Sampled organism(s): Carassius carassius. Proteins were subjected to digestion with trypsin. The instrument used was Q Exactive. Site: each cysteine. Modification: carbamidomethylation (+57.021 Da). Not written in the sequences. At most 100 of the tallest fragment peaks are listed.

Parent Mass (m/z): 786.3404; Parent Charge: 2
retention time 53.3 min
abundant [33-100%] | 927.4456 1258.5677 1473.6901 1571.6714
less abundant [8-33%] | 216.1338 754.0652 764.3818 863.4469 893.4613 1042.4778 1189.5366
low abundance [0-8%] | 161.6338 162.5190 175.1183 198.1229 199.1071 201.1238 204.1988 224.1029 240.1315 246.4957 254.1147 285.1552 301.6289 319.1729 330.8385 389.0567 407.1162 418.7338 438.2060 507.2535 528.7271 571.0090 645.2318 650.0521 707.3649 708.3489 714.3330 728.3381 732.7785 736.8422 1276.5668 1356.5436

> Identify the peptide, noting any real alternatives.
SKS(+79.97)FDYGSLSTGSR
Match probability: 99%
Runners-up: nothing close

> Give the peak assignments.
175.1183 = y1 | 319.1729 = y3 | 507.2535 = y5 | 707.3649 = y7 | 764.3818 = y8 | 927.4456 = y9 | 1042.4778 = y10 | 1189.5366 = y11 | 1356.5436 = y12 | 216.1338 = b2 | 645.2318 = b5 | 1258.5677 = y12-H3PO4 | 198.1229 = b2-H2O | 199.1071 = b2-NH3 | 285.1552 = b3-H3PO4 | 1571.6714 = precursor | 201.1238 = internal SL

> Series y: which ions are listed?
y1, y3, y5, y7, y8, y9, y10, y11 and y12.

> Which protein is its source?
Transcription factor HIVEP2-like (LOC113120729, A0A6P6RN56, Carassius auratus), residues 976 to 989.